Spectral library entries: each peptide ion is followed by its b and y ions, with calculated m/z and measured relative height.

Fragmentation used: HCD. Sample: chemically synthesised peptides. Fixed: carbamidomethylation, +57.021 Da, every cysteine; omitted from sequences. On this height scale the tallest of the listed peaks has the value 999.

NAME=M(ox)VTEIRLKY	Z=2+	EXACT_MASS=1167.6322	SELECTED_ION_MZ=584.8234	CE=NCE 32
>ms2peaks
182.081|75 "y1"
247.111|217 "b2"
310.176|48 "y2"
348.159|66 "b3"
430.239|36 "b7²⁺"
461.771|60 "y7²⁺"
477.201|17 "b4"
494.286|44 "b8²⁺"
579.361|108 "y4"
692.445|219 "y5"
746.387|30 "b6"
821.488|223 "y6"
859.471|71 "b7"
922.536|999 "y7"
987.566|18 "b8"
1021.604|117 "y8"
//

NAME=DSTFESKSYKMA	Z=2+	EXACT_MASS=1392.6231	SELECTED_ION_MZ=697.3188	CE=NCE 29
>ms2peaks
203.066|288 "b2"
221.095|941 "y2"
304.114|217 "b3"
349.190|363 "y3"
451.182|126 "b4"
472.231|55 "y8²⁺"
512.254|112 "y4"
545.766|331 "y9²⁺"
580.225|115 "b5"
587.275|291 "b10²⁺"
596.289|434 "y10²⁺"
599.286|218 "y5"
639.805|261 "y11²⁺"
652.795|999 "b11²⁺"
727.381|152 "y6"
795.352|108 "b7"
814.413|582 "y7"
882.384|177 "b8"
943.455|609 "y8"
1045.447|303 "b9"
1090.524|403 "y9"
1173.542|339 "b10"
1191.571|93 "y10"
//

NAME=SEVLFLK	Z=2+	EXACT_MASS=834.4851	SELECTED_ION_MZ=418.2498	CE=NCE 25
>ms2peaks
147.113|380 "y1"
217.082|638 "b2"
260.197|725 "y2"
407.265|140 "y3"
520.349|319 "y4"
619.418|999 "y5"
748.460|71 "y6"
//